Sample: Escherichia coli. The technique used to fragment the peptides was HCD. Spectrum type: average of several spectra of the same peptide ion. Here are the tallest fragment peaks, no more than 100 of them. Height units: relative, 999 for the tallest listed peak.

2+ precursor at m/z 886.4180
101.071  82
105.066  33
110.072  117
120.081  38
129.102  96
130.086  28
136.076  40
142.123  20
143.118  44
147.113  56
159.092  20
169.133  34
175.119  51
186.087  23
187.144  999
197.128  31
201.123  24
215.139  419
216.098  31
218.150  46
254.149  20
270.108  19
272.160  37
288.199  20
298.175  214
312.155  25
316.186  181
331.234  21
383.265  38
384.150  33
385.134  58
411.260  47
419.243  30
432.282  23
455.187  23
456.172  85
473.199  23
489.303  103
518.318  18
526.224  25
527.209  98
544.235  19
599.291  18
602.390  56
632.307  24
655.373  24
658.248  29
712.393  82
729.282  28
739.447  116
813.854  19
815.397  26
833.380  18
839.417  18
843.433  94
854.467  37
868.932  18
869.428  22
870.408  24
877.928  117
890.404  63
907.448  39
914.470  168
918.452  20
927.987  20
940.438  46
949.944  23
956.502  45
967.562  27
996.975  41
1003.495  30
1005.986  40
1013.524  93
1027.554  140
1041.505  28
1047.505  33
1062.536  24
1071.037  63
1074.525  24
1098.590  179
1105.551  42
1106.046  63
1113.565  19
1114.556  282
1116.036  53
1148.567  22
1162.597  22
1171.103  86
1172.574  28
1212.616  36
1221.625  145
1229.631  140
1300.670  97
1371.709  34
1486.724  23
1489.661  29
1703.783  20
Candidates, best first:
  Q(-17.03)GTDAAM(+15.99)ALAMGHVMLR	99%
Modifications: cyclisation to pyroglutamate on Q1 and oxidation on M7 | Formula: C73H122N22O23S3 | Monoisotopic mass: 1770.8215 Da | Share of listed intensity explained: 18% | Bonds covered: 13 of 16 | Species: Escherichia coli
Interpreted peaks: {"immonium H": 110.072, "y1": 175.119, "b3": 270.108, "y2": 288.199, "b4": 385.134, "y3": 419.243, "b5": 456.172, "b6": 527.209, "y5": 655.373, "y6": 712.393, "y7": 843.433, "y8": 914.470, "y9": 1027.554, "y10": 1098.590}